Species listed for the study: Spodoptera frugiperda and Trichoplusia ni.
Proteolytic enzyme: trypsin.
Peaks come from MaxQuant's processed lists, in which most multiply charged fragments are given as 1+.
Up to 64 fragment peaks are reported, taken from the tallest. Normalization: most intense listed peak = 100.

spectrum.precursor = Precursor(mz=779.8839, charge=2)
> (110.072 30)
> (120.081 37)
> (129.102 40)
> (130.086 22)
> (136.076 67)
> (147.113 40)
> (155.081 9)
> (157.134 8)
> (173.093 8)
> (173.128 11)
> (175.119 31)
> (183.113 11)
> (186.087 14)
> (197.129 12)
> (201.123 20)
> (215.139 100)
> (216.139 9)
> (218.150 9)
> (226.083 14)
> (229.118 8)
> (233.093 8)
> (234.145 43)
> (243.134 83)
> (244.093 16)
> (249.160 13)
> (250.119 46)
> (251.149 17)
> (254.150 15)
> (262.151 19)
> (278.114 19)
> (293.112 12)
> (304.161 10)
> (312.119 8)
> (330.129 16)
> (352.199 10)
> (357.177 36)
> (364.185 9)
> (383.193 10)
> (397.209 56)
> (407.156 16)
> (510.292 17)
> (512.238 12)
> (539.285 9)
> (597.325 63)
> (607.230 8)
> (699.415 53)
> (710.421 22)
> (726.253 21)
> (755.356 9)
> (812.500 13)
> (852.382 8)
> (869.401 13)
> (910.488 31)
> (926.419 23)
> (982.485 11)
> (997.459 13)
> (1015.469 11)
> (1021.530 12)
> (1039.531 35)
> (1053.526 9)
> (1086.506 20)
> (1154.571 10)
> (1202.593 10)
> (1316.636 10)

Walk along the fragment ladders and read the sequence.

A precursor at m/z 779.8839 with charge 2+ means a neutral mass of 1557.753 Da.

Beginning at water plus a proton (19.018), read the y ions from the C-terminus:
y1 147.113: +128.095 = K
y2 234.145: +87.032 = S
y3 397.209: +163.064 = Y
y4 510.292: +113.083 = L/I
y5 597.325: +87.033 = S
y 910.488: +313.163 = a gap that this step does not resolve
y 1039.531: +129.043 = E
y 1202.593: +163.062 = Y
y 1316.636: +114.043 = N
Gap from the last y ion to MH+: 242.12 = possibly E + L/I, or K + N (order not shown)

In the b series, reading runs from the N-terminus and begins at a proton (1.007):
b2 243.134: +242.127 = possibly E + L/I, or K + N (order not shown)
b3 357.177: +114.043 = N

Combined: [242.127 Da]NYE[313.163 Da]SLYSK. These steps give only the mass of each gap. Read L as L or I.

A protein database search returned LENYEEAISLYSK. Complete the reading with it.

242.127 Da is LE, whose residues add up to 242.127.
313.163 Da is EAI, whose residues add up to 313.164.
Peptide mass: 1557.756 Da (calculated).

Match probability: 99%
Annotated peaks: {"y1 +K": 147.113, "y2 +S": 234.145, "y3 +Y": 397.209, "y4 +L": 510.292, "y5 +S": 597.325, "y8 +EAI": 910.488, "y9 +E": 1039.531, "y10 +Y": 1202.593, "y11 +N": 1316.636, "b2 +LE": 243.134, "b3 +N": 357.177, "y1-18": 129.102, "y1-17": 130.086, "y9-18": 1021.530, "a2": 215.139, "IS-28 internal": 173.128, "IS-18 internal": 183.113, "IS internal": 201.123, "EN-18 internal": 226.083, "EN internal": 244.093, "NY-28 internal": 250.119, "NY internal": 278.114, "YE internal": 293.112, "EEA-18 internal": 312.119, "EEA internal": 330.129, "SLY internal": 364.185, "ENY internal": 407.156, "immonium Y": 136.076}